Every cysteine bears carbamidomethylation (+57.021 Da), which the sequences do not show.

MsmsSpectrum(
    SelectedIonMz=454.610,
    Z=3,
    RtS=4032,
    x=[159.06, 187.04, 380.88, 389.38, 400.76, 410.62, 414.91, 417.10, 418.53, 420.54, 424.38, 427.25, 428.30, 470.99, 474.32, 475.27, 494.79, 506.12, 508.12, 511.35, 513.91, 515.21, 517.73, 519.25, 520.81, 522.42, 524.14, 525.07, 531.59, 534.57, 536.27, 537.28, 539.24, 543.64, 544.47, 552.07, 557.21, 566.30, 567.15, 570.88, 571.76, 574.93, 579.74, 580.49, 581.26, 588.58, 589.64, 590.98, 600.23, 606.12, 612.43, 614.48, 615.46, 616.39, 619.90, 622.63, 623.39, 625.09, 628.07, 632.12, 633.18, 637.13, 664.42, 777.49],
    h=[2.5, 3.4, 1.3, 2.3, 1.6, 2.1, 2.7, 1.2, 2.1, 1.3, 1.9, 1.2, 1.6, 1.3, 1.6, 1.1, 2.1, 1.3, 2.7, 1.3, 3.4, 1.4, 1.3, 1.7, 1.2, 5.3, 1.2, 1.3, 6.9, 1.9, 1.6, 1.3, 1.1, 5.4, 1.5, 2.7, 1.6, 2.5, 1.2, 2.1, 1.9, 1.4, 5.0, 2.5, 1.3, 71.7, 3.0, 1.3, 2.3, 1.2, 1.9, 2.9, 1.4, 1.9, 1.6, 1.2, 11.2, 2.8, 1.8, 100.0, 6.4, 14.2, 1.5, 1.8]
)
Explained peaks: 389.38 y6^2; 531.59 y9^2 +NAV; 588.58 y10^2 +N; 632.12 y11^2 +S; 187.04 b2 +VS; 159.06 a2
Peptide call: VSNNAVIIKKYL (prob. 99%)
Modified residues: none | Chemical formula: C63H108N16O17 | Monoisotopic mass: 1360.8078 Da | Cleavages seen: 4 of 11 | Protein: Zinc-type alcohol dehydrogenase-like protein PB24D3.08c (SPAPB24D3.08c, Q9C0Y6) | Species: Schizosaccharomyces pombe | Order not fixed by the main ion series: N4-V6, I7-L12

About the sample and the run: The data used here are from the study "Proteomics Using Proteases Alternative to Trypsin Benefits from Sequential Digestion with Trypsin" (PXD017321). The material is from Schizosaccharomyces pombe OY26. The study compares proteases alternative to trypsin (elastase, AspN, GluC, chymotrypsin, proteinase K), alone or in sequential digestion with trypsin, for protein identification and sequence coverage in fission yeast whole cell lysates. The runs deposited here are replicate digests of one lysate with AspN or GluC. The peptides come from proteins digested with Asp-N. The instrument was LTQ Orbitrap Elite, and the fragmentation method was CID. Low-resolution MS/MS; allow 0.5 m/z on fragment masses.